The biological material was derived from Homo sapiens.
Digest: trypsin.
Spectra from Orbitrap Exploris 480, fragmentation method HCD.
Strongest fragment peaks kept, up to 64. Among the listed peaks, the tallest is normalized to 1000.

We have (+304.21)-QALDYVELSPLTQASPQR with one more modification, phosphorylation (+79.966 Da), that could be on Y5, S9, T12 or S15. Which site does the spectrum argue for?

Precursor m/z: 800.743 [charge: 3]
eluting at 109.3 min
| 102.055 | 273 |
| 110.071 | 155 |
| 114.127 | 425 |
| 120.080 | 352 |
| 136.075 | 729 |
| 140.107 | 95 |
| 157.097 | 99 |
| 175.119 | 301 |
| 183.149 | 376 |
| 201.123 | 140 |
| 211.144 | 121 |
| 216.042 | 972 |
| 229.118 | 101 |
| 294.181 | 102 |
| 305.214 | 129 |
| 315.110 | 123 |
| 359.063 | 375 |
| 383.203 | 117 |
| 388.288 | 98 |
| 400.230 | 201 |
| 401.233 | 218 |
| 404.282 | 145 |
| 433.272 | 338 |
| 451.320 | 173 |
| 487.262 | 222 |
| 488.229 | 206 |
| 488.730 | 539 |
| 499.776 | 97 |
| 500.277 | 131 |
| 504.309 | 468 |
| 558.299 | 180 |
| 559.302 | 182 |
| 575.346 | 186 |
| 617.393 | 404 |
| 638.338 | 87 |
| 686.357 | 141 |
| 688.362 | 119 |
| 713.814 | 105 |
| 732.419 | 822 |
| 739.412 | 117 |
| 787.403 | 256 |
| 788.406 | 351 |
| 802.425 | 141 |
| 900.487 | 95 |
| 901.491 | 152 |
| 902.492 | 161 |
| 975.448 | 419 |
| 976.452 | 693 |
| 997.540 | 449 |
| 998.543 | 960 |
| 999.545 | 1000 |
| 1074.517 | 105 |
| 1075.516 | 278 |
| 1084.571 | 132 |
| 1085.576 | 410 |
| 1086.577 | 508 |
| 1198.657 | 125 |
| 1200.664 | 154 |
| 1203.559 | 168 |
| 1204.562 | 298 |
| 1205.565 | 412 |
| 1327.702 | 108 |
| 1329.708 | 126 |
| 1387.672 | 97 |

Y5 fits b5 at 975.448, y10 at 1084.571 and b7 at 1203.559; the alternative, S9, fails to. Agreement with y7 at 787.403, b5 at 975.448 and y9 at 997.540 is found for Y5 but not for T12. Placement on Y5 fits y7 at 787.403, b5 at 975.448 and y9 at 997.540; placement on S15 does not. The residue carrying it is Y5: (+304.21)-QALDY(+79.97)VELSPLTQASPQR.

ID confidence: very high
Labelled peaks: 216.04 imm(Y(ph)); 732.42 b4; 136.08 imm(Y); 504.31 b2; 997.54 y9; 975.45 b5; 617.39 b3; 433.27 b1; 175.12 y1; 102.06 imm(E); 787.40 y7; 487.26 y4; 400.23 y3; 558.30 y5; 1203.56 b7; 686.36 y6; 1084.57 y10; 305.21 cleaved tag; 383.20 y3-NH3; 1074.52 b6; 900.49 y8